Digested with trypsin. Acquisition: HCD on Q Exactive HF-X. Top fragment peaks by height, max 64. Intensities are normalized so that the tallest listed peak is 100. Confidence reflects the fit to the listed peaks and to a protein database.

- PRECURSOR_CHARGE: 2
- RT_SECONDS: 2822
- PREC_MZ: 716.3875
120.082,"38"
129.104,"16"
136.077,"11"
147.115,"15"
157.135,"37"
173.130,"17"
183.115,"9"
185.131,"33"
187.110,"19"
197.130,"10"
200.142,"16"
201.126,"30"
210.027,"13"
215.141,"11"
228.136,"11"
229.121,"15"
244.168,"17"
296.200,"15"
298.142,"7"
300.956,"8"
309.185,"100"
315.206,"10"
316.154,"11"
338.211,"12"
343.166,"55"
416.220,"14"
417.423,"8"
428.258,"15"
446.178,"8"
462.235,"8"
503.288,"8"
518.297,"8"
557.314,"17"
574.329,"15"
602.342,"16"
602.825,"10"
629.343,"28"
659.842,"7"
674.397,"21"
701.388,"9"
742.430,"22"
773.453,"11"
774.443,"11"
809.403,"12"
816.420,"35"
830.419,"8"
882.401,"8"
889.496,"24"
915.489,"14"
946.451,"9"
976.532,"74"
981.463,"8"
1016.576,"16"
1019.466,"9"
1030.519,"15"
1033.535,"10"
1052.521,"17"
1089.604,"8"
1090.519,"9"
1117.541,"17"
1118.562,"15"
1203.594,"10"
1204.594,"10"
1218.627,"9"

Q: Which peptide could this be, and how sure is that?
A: LDNISFIGRPGDK (99%)

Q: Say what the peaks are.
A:
120.082 → immonium F
129.104 → y1-H2O
147.115 → y1
201.126 → a2
229.121 → b2
343.166 → b3
416.220 → y4
557.314 → b10++
602.342 → y11++
629.343 → y6
659.842 → y12++
742.430 → y7
889.496 → y8
976.532 → y9
1016.576 → b9
1089.604 → y10

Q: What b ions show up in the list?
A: b2, b3, b9 and b10.

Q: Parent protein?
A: ATP-binding cassette domain-containing protein (KII88_06350, A0AB35G047, Leuconostoc gelidum), residues 335 to 347.

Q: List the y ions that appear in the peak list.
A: y1, y4, y6, y7, y8, y9, y10, y11 and y12.

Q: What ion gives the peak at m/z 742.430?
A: For m/z 742.430, the assignment is y7: the last 7 residues (IGRPGDK), charge 1+.